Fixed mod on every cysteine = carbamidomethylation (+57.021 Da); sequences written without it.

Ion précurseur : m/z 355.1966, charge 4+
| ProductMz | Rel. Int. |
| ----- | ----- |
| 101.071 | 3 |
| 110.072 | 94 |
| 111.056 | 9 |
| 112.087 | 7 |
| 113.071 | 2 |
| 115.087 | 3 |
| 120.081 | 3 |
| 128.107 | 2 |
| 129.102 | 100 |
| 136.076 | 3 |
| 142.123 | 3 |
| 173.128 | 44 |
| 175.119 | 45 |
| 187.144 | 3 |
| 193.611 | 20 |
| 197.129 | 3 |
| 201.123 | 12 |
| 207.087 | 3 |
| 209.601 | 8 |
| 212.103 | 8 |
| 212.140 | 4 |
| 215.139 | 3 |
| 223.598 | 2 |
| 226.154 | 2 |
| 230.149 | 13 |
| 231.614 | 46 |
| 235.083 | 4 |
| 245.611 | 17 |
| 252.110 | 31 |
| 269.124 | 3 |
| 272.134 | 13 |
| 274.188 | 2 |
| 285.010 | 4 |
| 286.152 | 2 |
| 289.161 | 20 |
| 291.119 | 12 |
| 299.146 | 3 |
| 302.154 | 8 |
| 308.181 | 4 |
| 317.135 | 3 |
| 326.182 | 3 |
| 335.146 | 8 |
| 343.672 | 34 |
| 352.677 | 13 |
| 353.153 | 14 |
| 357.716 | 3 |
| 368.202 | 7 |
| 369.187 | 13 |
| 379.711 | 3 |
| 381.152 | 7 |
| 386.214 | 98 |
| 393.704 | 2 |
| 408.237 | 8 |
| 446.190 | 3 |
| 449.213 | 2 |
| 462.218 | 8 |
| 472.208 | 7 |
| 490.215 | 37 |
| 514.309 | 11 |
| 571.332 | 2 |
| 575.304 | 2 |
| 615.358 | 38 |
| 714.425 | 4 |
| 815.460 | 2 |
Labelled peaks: [(175.119, "y1"), (289.161, "y2"), (386.214, "y3"), (193.611, "y3++"), (514.309, "y4"), (615.358, "y5"), (308.181, "y5++"), (714.425, "y6"), (357.716, "y6++"), (408.237, "y7++"), (252.110, "b2"), (353.153, "b3"), (490.215, "b4"), (245.611, "b4++"), (302.154, "b5++"), (352.677, "b6++"), (272.134, "y2-NH3"), (368.202, "y3-H2O"), (369.187, "y3-NH3"), (235.083, "b2-NH3"), (335.146, "b3-H2O"), (472.208, "b4-H2O"), (343.672, "b6-H2O++"), (462.218, "a4"), (173.128, "internal-TV-CO"), (187.144, "internal-IT-CO"), (197.129, "internal-IT-H2O"), (201.123, "internal-TV"), (212.103, "internal-PN"), (212.140, "internal-TK-H2O"), (215.139, "internal-IT"), (226.154, "internal-KP"), (230.149, "internal-TK"), (110.072, "immonium H"), (112.087, "immonium R-NH3")]
Peptide matches:
1. HNTHITVTKPNR | secure
Chemical formula: C60H100N22O18 | Calculated mass: 1416.7586 Da | Precursor error: -0.9 ppm | Share of listed intensity explained: 73% | Bond coverage: 10 of 11 | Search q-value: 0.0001 | Source protein: Small ribosomal subunit protein uS11m (mrps18, Q7SGU0) | Organism: Neurospora crassa | Order taken from the database: H1-N2

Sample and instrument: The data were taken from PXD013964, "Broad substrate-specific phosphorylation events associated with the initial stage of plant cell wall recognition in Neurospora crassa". organism=Neurospora crassa. Digested with trypsin. The mass spectrometer was Q Exactive.